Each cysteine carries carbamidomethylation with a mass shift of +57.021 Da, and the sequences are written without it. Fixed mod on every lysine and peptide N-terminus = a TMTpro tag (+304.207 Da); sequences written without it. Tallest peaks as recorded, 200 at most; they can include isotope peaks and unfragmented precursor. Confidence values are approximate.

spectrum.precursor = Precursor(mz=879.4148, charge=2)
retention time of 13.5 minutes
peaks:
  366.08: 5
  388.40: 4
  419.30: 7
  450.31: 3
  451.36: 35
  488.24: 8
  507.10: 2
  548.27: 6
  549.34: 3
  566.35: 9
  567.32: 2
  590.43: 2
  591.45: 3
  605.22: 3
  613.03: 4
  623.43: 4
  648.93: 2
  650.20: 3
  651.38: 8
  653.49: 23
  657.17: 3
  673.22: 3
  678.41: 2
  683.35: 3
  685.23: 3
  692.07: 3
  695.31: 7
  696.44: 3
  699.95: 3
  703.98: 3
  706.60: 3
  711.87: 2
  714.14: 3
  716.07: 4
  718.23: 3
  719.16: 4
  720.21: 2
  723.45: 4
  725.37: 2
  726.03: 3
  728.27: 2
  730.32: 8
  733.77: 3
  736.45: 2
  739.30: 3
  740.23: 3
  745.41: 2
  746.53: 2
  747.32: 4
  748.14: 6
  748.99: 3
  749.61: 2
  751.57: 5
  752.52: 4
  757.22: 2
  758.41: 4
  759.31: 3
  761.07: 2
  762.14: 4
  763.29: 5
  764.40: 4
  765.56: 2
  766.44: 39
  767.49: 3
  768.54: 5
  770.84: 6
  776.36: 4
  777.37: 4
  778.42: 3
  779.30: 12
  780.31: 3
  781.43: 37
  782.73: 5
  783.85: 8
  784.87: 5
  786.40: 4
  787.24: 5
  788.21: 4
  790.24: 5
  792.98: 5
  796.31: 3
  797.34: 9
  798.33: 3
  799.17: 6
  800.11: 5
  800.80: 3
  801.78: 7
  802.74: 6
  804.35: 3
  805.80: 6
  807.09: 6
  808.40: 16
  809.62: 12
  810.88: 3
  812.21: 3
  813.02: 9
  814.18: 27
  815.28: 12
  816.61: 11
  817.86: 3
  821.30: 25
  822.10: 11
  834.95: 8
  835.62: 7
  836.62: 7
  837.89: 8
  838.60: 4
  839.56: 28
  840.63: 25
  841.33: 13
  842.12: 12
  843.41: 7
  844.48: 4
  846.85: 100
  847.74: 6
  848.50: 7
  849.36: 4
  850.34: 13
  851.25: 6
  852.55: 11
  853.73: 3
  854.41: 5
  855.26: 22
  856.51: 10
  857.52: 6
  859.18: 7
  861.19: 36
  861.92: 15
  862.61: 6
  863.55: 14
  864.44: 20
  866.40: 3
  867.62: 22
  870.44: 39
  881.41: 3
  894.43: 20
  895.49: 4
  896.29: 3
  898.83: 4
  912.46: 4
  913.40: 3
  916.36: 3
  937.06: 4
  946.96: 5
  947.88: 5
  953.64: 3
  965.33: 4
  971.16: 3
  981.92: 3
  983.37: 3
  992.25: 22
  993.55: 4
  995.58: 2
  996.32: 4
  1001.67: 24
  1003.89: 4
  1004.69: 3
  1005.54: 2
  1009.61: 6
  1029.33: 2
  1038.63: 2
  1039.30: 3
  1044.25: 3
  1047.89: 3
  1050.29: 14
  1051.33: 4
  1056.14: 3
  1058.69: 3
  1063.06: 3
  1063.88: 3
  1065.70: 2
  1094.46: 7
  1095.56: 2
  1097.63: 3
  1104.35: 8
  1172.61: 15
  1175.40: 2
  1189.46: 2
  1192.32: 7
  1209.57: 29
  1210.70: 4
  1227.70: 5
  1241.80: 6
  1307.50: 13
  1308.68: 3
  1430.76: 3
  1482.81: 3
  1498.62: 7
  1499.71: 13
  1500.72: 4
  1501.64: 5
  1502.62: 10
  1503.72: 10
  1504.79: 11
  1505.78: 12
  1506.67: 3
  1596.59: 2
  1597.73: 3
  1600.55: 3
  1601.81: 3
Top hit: NS(+79.97)YQDAEDK
Certainty: high
Mods: phosphorylation on S2
Molecular formula: C59[13C]14H115N14[15N]4O29P
Monoisotopic mass: 1756.8166 Da
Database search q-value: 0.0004
Precursor neutral mass: 1756.815 Da
Order not fixed by the main ion series: Q4-D5
What each peak is:
* 766.44 = y4
* 870.44 = precursor-H2O++
* 451.36 = y1
* 1209.57 = b8-H3PO4
* 894.43 = b5-H3PO4
* 864.44 = y5-NH3
* 1172.61 = y7
* 863.55 = y5-H2O
* 1307.50 = b8
* 566.35 = y2
* 651.38 = b3-H3PO4
* 488.24 = b2-H3PO4
* 695.31 = y3
* 1094.46 = b7-H3PO4
* 419.30 = b1
* 1009.61 = y6
* 895.49 = b5-H3PO4 M+1
* 1210.70 = b8-H3PO4 M+1
* 767.49 = y4 M+1
* 1308.68 = b8 M+1
* 696.44 = y3 M+1
* 678.41 = y3-NH3
* 1095.56 = b7-H3PO4 M+1
* 567.32 = y2 M+1

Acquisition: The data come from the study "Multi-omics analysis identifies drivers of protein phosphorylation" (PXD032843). The biological source of the sample is Mus musculus. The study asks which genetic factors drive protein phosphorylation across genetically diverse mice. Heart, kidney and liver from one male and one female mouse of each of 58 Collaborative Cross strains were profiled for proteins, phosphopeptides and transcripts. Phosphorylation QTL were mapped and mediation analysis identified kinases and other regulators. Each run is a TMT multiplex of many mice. Recorded for this sample: strain: Collaborative Cross strains (mixed in multiplex); material: kidney; treatment: fasted 6 hours; extract: Fe-NTA phosphopeptide enrichment; multiplexed samples: male and female mice of 58 Collaborative Cross strains plus pooled reference. Digest: trypsin. These are CID spectra. The fragment scans are low resolution (about ±0.5 m/z).